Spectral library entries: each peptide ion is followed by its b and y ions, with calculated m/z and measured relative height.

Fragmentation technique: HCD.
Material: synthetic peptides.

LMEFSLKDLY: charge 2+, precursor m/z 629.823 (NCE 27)
mz:182.081 int:58 y1+
mz:245.132 int:72 b2+
mz:295.165 int:5 y2+
mz:374.174 int:35 b3+
mz:410.192 int:1 y3+
mz:482.744 int:11 b8++
mz:507.761 int:1 y8++
mz:521.243 int:5 b4+
mz:538.287 int:27 y4+
mz:539.286 int:7 b9++
mz:573.281 int:7 y9++
mz:608.275 int:4 b5+
mz:651.371 int:19 y5+
mz:721.359 int:7 b6+
mz:738.403 int:42 y6+
mz:849.454 int:2 b7+
mz:885.472 int:58 y7+
mz:964.481 int:42 b8+
mz:1014.514 int:100 y8+
mz:1077.565 int:42 b9+
mz:1145.555 int:18 y9+

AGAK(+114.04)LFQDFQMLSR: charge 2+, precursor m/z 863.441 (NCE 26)
mz:175.119 int:18 y1+
mz:262.151 int:33 y2+
mz:375.235 int:17 y3+
mz:442.241 int:47 b4+
mz:506.276 int:18 y4+
mz:555.325 int:65 b5+
mz:634.334 int:15 y5+
mz:702.393 int:37 b6+
mz:763.893 int:40 y11++
mz:781.403 int:28 y6+
mz:799.411 int:20 y12++
mz:827.922 int:13 y13++
mz:830.452 int:24 b7+
mz:896.429 int:44 y7+
mz:1024.488 int:67 y8+
mz:1171.556 int:100 y9+
mz:1220.606 int:13 b10+
mz:1284.641 int:75 y10+
mz:1464.730 int:12 b12+

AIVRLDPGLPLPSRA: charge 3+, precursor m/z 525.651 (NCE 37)
mz:185.128 int:3 b2+
mz:215.624 int:5 y4++
mz:320.692 int:8 y6++
mz:333.188 int:2 y3+
mz:411.745 int:3 b8++
mz:430.241 int:100 y4+
mz:440.298 int:3 b4+
mz:543.325 int:12 y5+
mz:553.382 int:1 b5+
mz:640.378 int:79 y6+
mz:668.409 int:44 b6+
mz:695.912 int:1 y13++
mz:822.483 int:62 b8+
mz:935.567 int:21 b9+

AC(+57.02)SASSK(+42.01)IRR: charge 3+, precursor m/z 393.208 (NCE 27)
mz:175.119 int:3 y1+
mz:232.075 int:5 b2+
mz:351.224 int:1 y5++
mz:394.741 int:8 y6++
mz:430.259 int:15 y7++
mz:473.775 int:100 y8++
mz:553.790 int:18 y9++

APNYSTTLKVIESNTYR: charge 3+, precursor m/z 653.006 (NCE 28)
mz:169.097 int:27 b2+
mz:175.119 int:15 y1+
mz:283.140 int:12 b3+
mz:338.182 int:5 y2+
mz:439.230 int:5 y3+
mz:446.203 int:10 b4+
mz:533.235 int:2 b5+
mz:538.293 int:12 b10++
mz:553.273 int:10 y4+
mz:555.301 int:15 y9++
mz:611.843 int:5 y10++
mz:640.305 int:49 y5+
mz:662.367 int:12 y11++
mz:712.891 int:22 y12++
mz:735.331 int:2 b7+
mz:756.407 int:78 y13++
mz:769.348 int:80 y6+
mz:837.938 int:63 y14++
mz:848.415 int:7 b8+
mz:882.432 int:85 y7+
mz:894.960 int:100 y15++
mz:943.486 int:10 y16++
mz:976.510 int:7 b9+
mz:981.500 int:54 y8+
mz:1075.578 int:5 b10+
mz:1109.595 int:15 y9+
mz:1222.679 int:5 y10+

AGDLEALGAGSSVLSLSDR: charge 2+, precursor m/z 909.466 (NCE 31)
mz:129.066 int:1 b2+
mz:175.119 int:17 y1+
mz:244.093 int:22 b3+
mz:290.146 int:4 y2+
mz:357.177 int:9 b4+
mz:377.178 int:9 y3+
mz:486.219 int:10 b5+
mz:490.262 int:6 y4+
mz:557.257 int:22 b6+
mz:577.294 int:9 y5+
mz:670.341 int:5 b7+
mz:690.378 int:9 y6+
mz:727.362 int:6 b8+
mz:789.446 int:6 y7+
mz:798.399 int:2 b9+
mz:876.479 int:11 y8+
mz:963.511 int:11 y9+
mz:1020.532 int:48 y10+
mz:1091.569 int:23 y11+
mz:1148.591 int:100 y12+
mz:1261.675 int:32 y13+
mz:1332.712 int:22 y14+
mz:1461.754 int:8 y15+

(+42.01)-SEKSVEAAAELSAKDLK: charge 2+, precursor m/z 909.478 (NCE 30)
mz:130.050 int:4 b1+
mz:147.113 int:13 y1+
mz:260.197 int:57 y2+
mz:375.224 int:35 y3+
mz:387.187 int:31 b3+
mz:458.225 int:12 b9++
mz:474.219 int:48 b4+
mz:503.319 int:25 y4+
mz:573.288 int:32 b5+
mz:574.356 int:24 y5+
mz:658.322 int:5 b13++
mz:661.388 int:39 y6+
mz:702.330 int:22 b6+
mz:716.388 int:10 y14++
mz:773.368 int:15 b7+
mz:774.472 int:34 y7+
mz:779.883 int:64 b15++
mz:836.425 int:18 b16++
mz:844.405 int:14 b8+
mz:844.957 int:18 y16++
mz:903.515 int:31 y8+
mz:915.442 int:10 b9+
mz:974.552 int:61 y9+
mz:1044.484 int:11 b10+
mz:1045.589 int:75 y10+
mz:1116.626 int:81 y11+
mz:1157.568 int:9 b11+
mz:1244.600 int:4 b12+
mz:1245.668 int:100 y12+
mz:1344.737 int:49 y13+
mz:1431.769 int:70 y14+
mz:1443.733 int:7 b14+
mz:1558.760 int:18 b15+